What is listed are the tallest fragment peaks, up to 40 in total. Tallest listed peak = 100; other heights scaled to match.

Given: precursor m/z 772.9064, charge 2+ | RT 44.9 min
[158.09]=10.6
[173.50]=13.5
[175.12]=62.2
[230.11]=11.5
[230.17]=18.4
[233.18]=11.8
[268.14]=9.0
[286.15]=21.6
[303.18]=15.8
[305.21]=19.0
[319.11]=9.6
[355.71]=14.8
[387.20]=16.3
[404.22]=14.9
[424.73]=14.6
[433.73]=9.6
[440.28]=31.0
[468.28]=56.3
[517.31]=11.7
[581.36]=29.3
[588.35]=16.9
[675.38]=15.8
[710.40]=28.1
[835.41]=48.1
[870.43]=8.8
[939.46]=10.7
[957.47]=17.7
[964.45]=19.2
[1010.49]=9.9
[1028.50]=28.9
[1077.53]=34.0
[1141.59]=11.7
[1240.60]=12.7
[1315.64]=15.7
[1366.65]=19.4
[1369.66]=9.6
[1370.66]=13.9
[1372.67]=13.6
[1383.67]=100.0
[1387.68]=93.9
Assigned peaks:
| m/z | ion |
|---|---|
| 175.12 | y1 +R |
| 303.18 | y2 +Q |
| 404.22 | y3 +T |
| 517.31 | y4 +L |
| 588.35 | y5 +A |
| 675.38 | y6 +S |
| 835.41 | y7 +C(cam) |
| 964.45 | y8 +E |
| 1077.53 | y9 +L |
| 468.28 | b1 +(tmtpro)-Y |
| 581.36 | b2 +L |
| 710.40 | b3 +E |
| 870.43 | b4 +C(cam) |
| 957.47 | b5 +S |
| 1028.50 | b6 +A |
| 1141.59 | b7 +L |
| 158.09 | y1-NH3 |
| 286.15 | y2-NH3 |
| 387.20 | y3-NH3 |
| 939.46 | b5-H2O |
| 1010.49 | b6-H2O |
| 440.28 | a1 |
| 230.11 | int(TQ) |
| 319.11 | int(C(cam)SA) |
| 305.21 | intact tag |
Best candidate: (tmtpro)-YLEC(cam)SALTQR - high, 99%
Mods: a TMTpro tag on the N-terminus and carbamidomethylation on C4; Molecular formula: C60[13C]7H110N16[15N]2O21S; Share of listed intensity explained: 60%; Cleavages seen: 9 of 9; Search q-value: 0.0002; Measured neutral mass: 1543.798 Da

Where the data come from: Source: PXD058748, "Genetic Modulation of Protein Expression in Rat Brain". This sample is of Rattus norvegicus origin. The sample: material: whole brain. Digested with trypsin. The spectra come from Orbitrap Fusion, and fragmentation was by HCD.